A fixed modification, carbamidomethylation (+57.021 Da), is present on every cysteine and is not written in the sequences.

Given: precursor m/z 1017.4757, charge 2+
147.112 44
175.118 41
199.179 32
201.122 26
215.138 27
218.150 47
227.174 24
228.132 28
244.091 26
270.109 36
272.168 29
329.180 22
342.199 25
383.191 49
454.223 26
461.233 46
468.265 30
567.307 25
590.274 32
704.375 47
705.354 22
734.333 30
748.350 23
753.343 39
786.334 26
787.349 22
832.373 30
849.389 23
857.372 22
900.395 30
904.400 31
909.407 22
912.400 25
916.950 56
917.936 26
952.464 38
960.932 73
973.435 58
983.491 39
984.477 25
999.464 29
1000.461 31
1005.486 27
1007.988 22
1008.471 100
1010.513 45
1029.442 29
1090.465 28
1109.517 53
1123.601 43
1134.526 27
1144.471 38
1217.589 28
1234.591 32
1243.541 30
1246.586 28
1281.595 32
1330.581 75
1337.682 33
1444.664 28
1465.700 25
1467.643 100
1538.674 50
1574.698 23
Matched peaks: y1+ +K at 147.112; y2+ +A at 218.150; y4+ +NE at 461.233; y5+ +E at 590.274; y6+ +Y at 753.343; y7+ +F at 900.395; y8+ +E at 1029.442; y9+ +D at 1144.471; y10+ +V at 1243.541; y11+ +S at 1330.581; y12+ +H at 1467.643; y12++ at 734.333; y13+ +A at 1538.674; y16++ +GDI at 912.400; y17++ +P at 960.932; b4+ at 383.191; b6+ +IA at 567.307; b7+ +H at 704.375; b10+ +SVD at 1005.486; b11+ +E at 1134.526; b12+ +F at 1281.595; b13+ +Y at 1444.664; b14++ +E at 787.349; y2-NH3+ at 201.122; y3-H2O+ at 329.180; precursor-H2O++ at 1008.471; internal EN at 244.091; internal PGD at 270.109; internal PGDIA at 454.223
Best match: LPGDIAHSVDEFYENEAK (99%)
PTMs: none
Molecular formula: C90H132N22O32
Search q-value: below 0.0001
Protein: GPR158/179 extracellular domain-containing protein (100118177, A0A7M7G419)
Protein positions: 486-503
Stretches of unproven order: G3-D4, N15-E16

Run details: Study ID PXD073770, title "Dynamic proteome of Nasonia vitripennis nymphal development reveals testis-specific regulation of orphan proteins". Sample origin: Nasonia vitripennis. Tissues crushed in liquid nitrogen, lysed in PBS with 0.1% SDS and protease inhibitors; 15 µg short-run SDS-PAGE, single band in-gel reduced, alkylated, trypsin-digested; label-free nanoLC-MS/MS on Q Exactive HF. Cleaved with trypsin. Instrument: Q Exactive HF.